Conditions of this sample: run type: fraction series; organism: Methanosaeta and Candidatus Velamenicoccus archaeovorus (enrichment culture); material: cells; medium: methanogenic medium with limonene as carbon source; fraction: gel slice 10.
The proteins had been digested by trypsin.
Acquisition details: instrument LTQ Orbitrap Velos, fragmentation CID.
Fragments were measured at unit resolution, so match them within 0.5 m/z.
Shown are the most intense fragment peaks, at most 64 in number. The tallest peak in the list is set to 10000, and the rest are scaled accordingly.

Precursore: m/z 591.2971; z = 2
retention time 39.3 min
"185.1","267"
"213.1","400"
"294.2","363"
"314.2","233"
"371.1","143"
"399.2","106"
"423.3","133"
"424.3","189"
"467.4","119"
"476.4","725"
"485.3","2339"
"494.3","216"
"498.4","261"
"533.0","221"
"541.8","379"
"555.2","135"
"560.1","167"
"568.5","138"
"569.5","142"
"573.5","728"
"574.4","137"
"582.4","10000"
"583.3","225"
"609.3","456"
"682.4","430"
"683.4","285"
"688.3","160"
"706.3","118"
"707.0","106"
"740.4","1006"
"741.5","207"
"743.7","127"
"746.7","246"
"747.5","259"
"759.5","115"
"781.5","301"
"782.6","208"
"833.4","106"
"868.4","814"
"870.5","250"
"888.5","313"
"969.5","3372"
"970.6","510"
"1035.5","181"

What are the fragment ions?
294.2 y2+ +FK; 494.3 y4+ +AE; 609.3 y5+ +D; 740.4 y6+ +M; 868.4 y7+ +Q; 969.5 y8+ +T; 485.3 y8++; 541.8 y9++ +L; 213.1 b2+ +VL; 314.2 b3+ +T; 573.5 b5+ +QM; 888.5 b8+ +DAE; 1035.5 b9+ +F; 424.3 b4-H2O+; 870.5 b8-H2O+; 185.1 a2+; 582.4 precursor-H2O++; 574.4 b5+ 13C; 970.6 y8+ 13C

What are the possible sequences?
VLTQMDAEFK
Certainty: 99%